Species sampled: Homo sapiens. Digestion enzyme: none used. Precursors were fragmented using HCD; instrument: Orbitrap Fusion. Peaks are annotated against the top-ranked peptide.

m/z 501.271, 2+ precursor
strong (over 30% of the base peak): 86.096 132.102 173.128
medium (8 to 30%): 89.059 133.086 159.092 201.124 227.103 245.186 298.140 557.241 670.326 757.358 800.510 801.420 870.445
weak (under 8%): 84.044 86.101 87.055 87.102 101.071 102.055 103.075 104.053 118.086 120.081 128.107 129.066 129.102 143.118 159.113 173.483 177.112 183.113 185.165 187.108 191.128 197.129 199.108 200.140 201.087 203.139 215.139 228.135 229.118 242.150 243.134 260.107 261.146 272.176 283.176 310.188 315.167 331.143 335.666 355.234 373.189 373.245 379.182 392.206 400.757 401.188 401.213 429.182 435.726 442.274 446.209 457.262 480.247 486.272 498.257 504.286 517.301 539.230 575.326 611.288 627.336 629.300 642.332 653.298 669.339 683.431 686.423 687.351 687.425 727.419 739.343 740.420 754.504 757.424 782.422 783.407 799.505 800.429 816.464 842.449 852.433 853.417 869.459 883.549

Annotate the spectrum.
y(1) = 132.10, y(2) = 245.19, y(3) = 373.25, y(4) = 504.29, y(5) = 575.33, y(7) = 801.42, b(2) = 201.12, b(5) = 498.26, b(6) = 629.30, b(7) = 757.36, b(8) = 870.45, y(3)-H2O = 355.23, y(4)-H2O = 486.27, y(7)-H2O = 783.41, b(2)-H2O = 183.11, b(5)-H2O = 480.25, b(6)-H2O = 611.29, b(7)-H2O = 739.34, b(8)-H2O = 852.43, b(8)-NH3 = 853.42, a(2) = 173.13, a(8) = 842.45, int(PE-CO) = 199.11, int(EA) = 201.09, int(PE) = 227.10, int(QL) = 242.15, int(MQ) = 260.11, int(PEA) = 298.14, int(AMQ) = 331.14, int(MQL) = 373.19, int(PEAM) = 429.18, int(PEAMQ) = 557.24, int(PEAMQL) = 670.33, immonium E-H2O = 84.04, immonium L/I = 86.10, immonium Q = 101.07, immonium E = 102.06, immonium M = 104.05

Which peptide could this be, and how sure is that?
SLPEAMQLL (99%)